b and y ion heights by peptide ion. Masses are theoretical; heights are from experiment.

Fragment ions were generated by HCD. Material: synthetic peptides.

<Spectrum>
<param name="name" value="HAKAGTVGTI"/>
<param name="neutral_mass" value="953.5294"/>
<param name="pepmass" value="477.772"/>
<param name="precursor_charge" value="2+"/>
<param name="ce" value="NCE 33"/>
<mz_array>132.102 209.103 233.150 283.656 290.171 333.190 337.198 361.701 408.235 412.225 465.257 566.305 665.373 722.394 746.441 817.478 823.442</mz_array>
<intensity_array>7178 7529 10000 471 1412 2354 1294 1412 1294 3530 1412 3059 6001 4587 2118 3411 2118</intensity_array>
<ann>"y_1" "b_2" "y_2" "b_6++" "y_3" "b_7++" "b_3" "b_8++" "b_4" "b_9++" "b_5" "b_6" "b_7" "b_8" "y_8" "y_9" "b_9"</ann>
</Spectrum>

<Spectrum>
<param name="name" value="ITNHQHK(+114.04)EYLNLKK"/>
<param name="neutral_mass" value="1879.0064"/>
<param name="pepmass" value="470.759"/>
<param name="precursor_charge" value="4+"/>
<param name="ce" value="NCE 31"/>
<mz_array>147.113 215.139 275.208 366.183 388.292 466.241 502.335 517.951 555.966 575.335 578.641 589.648 615.419 633.305 689.847 746.868 776.423 778.482 803.410 907.525</mz_array>
<intensity_array>2300 900 1500 400 1000 600 1700 1500 3101 1200 900 10000 500 1600 500 1000 1801 800 400 800</intensity_array>
<ann>"y_1" "b_2" "y_2" "b_6++" "y_3" "b_4" "y_4" "y_11+++" "y_12+++" "y_8++" "b_13+++" "y_13+++" "y_5" "b_9++" "b_10++" "b_11++" "y_11++" "y_6" "b_12++" "y_7"</ann>
</Spectrum>

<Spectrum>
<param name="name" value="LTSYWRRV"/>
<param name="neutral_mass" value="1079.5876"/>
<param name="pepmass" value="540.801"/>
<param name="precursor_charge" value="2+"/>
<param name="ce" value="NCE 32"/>
<mz_array>118.086 215.139 274.187 390.219 433.735 482.262 484.259 616.368 807.415 866.463</mz_array>
<intensity_array>600 6802 2800 800 3201 10000 5000 600 1801 2000</intensity_array>
<ann>"y_1" "b_2" "y_2" "y_5++" "y_6++" "b_7++" "y_7++" "y_4" "b_6" "y_6"</ann>
</Spectrum>

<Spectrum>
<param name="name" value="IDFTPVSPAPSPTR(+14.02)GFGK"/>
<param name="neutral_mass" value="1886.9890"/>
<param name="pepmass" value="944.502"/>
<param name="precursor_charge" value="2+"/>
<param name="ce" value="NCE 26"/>
<mz_array>204.134 229.118 376.187 408.224 477.234 564.812 574.287 608.328 673.356 706.388 756.912 760.388 776.441 830.446 887.960 928.477 960.526 1031.563 1128.616 1215.648 1314.716 1411.769 1480.779</mz_array>
<intensity_array>100 200 900 100 1300 600 400 900 600 10000 1700 700 400 3999 600 500 2000 300 5601 2900 400 3301 100</intensity_array>
<ann>"y_2" "b_2" "b_3" "y_4" "b_4" "y_11++" "b_5" "y_12++" "b_6" "y_14++" "y_15++" "b_7" "y_7" "y_16++" "y_17++" "b_9" "y_9" "y_10" "y_11" "y_12" "y_13" "y_14" "b_14"</ann>
</Spectrum>